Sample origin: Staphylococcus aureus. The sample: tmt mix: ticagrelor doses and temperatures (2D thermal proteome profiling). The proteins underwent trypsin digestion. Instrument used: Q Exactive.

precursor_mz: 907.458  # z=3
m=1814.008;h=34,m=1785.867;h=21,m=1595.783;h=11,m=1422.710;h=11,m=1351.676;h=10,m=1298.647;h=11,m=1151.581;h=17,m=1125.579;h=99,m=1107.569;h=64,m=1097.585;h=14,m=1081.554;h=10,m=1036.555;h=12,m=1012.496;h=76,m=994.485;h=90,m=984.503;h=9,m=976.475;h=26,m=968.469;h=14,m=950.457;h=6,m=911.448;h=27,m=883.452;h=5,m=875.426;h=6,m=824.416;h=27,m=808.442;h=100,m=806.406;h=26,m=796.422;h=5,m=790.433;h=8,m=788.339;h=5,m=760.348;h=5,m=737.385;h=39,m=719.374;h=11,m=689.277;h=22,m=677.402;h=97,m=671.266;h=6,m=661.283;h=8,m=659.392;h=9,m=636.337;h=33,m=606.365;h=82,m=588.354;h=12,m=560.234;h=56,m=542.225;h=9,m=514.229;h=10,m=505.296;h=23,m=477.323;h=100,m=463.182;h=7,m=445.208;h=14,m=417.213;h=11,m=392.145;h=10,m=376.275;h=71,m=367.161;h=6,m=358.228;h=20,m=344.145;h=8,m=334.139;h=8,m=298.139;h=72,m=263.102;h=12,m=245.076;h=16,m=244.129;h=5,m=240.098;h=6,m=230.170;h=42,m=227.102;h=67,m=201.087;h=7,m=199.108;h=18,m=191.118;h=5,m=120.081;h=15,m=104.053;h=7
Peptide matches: {"(tmt)-QFMTSSTLPEAFDEVMAETK(tmt)": 0.99}
Theoretical neutral mass: 2719.3491 Da
Bonds covered: 17 of 19
Stretches of unproven order: P9-E10, E14-V15
Fragment annotation: M immonium = 104.053, F immonium = 120.081, internal PE-CO = 199.108, internal EA = 201.087, internal PE = 227.102, tag ion = 230.170, internal DE = 245.076, internal FD = 263.102, internal PEA = 298.139, internal AFD = 334.139, internal DEV = 344.145, b1+ = 358.228, y1+ = 376.275, internal FDE = 392.145, internal PEAF = 445.208, internal EAFD = 463.182, y2+ = 477.323, b2+ = 505.296, internal PEAFD = 560.234, y3-H2O+ = 588.354, y3+ = 606.365, b3+ = 636.337, y4-H2O+ = 659.392, y4+ = 677.402, internal PEAFDE = 689.277, b4-H2O+ = 719.374, b4+ = 737.385, y5-H2O+ = 790.433, a5+ = 796.422, b5-H2O+ = 806.406, y5+ = 808.442, b5+ = 824.416, a6+ = 883.452, b6+ = 911.448, a7+ = 984.503, b7-H2O+ = 994.485, b7+ = 1012.496, y7+ = 1036.555, a8+ = 1097.585, b8-H2O+ = 1107.569, b8+ = 1125.579, y8+ = 1151.581, y9+ = 1298.647, b10+ = 1351.676, b11+ = 1422.710, y12+ = 1595.783